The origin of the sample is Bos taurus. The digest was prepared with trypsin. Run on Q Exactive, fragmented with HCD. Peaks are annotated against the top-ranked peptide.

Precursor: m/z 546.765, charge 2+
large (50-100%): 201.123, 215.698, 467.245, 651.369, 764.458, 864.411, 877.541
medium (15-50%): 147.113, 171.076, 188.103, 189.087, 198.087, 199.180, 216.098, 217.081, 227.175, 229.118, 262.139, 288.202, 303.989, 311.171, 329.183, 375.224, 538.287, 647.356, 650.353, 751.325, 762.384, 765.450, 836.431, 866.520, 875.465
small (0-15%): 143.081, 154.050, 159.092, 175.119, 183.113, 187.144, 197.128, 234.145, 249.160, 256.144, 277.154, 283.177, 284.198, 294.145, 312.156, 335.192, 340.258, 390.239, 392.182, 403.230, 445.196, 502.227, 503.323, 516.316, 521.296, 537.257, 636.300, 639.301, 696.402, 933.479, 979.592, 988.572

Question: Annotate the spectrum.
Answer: 147.113 -> y_1 +K, 234.145 -> y_2 +S, 335.192 -> y_3 +T, 636.300 -> y_5 +DW, 751.325 -> y_6 +D, 864.411 -> y_7 +L, 229.118 -> b_2 +DL, 201.123 -> a_2, 159.092 -> imm(W)

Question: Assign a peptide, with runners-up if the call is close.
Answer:
#1 DLLDDWTSK (confidence 99%)
Another precursor seems to contribute: SELDMLDIR (2+, m/z 546.27): 175.119 -> y_1, 217.081 -> b_2, 288.202 -> y_2, 403.230 -> y_3, 445.196 -> b_4, 516.316 -> y_4, 647.356 -> y_5, 762.384 -> y_6, 875.465 -> y_7